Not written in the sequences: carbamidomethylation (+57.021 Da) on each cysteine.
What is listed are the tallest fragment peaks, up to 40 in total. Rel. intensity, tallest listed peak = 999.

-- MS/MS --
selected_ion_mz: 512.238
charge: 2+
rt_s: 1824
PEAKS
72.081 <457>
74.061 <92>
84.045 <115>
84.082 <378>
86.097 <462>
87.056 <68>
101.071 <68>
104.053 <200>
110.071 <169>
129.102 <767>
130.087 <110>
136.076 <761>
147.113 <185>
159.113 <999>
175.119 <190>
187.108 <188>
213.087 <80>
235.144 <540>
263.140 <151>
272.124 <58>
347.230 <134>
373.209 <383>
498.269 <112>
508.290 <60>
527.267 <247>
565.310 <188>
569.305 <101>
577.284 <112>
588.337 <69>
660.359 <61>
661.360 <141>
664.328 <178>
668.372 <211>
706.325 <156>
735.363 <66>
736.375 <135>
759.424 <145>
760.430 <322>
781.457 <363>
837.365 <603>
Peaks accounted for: [(147.113, "y1 +K"), (347.230, "y3 +SL"), (577.284, "y5 +DD"), (706.325, "y6 +E"), (837.365, "y7 +M"), (187.108, "b2 +SV"), (129.102, "y1-H2O"), (130.087, "y1-NH3"), (159.113, "a2"), (72.081, "imm(V)"), (84.045, "imm(E-H2O)"), (84.082, "imm(K-NH3)"), (86.097, "imm(L/I)"), (104.053, "imm(M)")]
Peptide: SVMEDDSLK
ID confidence: 0.99
Competing matches: n/a
PTMs: none; Elemental formula: C41H70N10O18S; Intensity explained: 50%; Neutral mass: 1022.461 Da; Order not shown by the fragments: S1-V2, S7-L8
Looks chimeric with: IKIVAPPER, 2+, precursor 511.82. Ions: y1 175.119, y4 498.269, y5 569.305, y6 668.372, y7 781.457

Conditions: This one is from Schistosoma mansoni. Recorded for this sample: material: esophageal fragment; time: adult, 45 days after mouse infection. Enzyme: trypsin.